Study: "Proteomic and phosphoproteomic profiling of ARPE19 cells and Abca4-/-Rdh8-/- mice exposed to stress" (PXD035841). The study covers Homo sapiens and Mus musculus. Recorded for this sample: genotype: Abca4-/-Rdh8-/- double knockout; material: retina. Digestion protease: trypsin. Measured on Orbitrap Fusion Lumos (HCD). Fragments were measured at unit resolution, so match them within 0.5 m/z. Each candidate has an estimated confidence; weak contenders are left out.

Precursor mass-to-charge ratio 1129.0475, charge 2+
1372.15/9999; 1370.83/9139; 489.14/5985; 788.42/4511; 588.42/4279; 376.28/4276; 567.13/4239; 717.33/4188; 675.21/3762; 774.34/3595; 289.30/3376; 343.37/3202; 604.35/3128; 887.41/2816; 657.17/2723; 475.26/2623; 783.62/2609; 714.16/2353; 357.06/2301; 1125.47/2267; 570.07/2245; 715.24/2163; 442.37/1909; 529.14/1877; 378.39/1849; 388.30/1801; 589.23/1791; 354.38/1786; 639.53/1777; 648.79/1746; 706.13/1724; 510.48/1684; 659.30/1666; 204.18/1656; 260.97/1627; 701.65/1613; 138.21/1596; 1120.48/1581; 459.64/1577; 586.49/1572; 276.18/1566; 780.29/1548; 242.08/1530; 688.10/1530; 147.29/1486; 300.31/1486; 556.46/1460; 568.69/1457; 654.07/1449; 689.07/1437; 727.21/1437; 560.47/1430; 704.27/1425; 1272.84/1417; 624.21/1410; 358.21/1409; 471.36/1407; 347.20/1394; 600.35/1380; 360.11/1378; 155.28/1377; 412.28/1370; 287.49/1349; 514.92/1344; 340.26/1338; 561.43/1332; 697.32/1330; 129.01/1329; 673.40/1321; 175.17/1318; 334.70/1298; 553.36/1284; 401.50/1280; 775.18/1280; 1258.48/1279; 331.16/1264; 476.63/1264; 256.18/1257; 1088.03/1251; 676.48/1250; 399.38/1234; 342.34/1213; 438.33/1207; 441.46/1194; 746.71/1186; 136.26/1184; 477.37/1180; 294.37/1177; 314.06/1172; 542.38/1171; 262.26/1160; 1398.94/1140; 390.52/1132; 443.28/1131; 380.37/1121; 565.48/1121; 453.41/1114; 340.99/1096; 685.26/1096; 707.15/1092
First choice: ISC[Carbamidomethyl]QVEAVPSEELTFSWFK - secure
Theoretical neutral mass: 2256.0773 Da
Precursor mass error: +1.4 ppm
Matched intensity: 23%
Measured neutral mass: 2256.080 Da
Explained peaks:
mz,ion
147.29,y1
567.13,y4
714.16,y5
1370.83,y11
489.14,b4
588.42,b5
717.33,b6
788.42,b7
887.41,b8
129.01,y1-H2O
276.18,y2-H2O
697.32,y5-NH3
589.23,b5 13C